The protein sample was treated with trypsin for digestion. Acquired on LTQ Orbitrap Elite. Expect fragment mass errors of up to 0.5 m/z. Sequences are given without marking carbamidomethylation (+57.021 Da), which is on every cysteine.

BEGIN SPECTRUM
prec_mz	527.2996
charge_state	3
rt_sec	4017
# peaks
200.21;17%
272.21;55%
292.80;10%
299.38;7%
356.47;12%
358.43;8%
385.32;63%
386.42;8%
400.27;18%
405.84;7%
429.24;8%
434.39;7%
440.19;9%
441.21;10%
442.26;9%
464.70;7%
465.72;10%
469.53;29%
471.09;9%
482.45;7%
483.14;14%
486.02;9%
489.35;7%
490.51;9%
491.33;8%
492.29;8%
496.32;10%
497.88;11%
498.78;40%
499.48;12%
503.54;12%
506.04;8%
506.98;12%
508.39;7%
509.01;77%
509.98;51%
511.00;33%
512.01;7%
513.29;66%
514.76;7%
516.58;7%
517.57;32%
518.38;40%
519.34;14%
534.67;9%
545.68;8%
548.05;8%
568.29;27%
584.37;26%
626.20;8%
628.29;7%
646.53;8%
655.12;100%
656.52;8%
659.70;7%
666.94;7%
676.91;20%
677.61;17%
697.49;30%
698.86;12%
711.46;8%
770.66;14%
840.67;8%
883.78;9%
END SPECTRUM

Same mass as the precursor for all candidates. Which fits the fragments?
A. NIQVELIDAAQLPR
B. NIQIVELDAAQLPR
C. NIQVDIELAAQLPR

Candidate B, NIQIVELDAAQLPR.

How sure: near certain
Marked peaks: 272.21: y2, 385.32: y3, 513.29: y4, 584.37: y5, 292.80: y5++, 770.66: y7, 506.98: y9++, 676.91: y12++, 568.29: b5, 697.49: b6, 405.84: b7++, 498.78: b9++, 534.67: b10++, 655.12: b12++, 496.32: y4-NH3, 200.21: a2, 386.42: y3 isotope